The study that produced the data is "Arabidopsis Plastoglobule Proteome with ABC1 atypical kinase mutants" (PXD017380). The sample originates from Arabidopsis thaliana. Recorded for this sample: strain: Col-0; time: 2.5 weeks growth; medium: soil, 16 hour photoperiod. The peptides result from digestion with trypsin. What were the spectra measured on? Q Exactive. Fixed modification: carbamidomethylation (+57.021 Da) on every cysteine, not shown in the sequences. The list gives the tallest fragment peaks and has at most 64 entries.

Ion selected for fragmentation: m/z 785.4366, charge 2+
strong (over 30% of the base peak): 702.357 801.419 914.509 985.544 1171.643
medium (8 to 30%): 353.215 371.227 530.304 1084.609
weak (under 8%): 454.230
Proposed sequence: LDGISVALVGDLANGR
Estimated probability: 0.90
Chemical formula: C67H116N20O23
Cleavages seen: 7 of 15
Peaks accounted for:
y_12	1171.643
y_10	985.544
y_7	702.357
y_9	914.509
y_8	801.419
y_11	1084.609
y_5	530.304
internal ISVA	371.227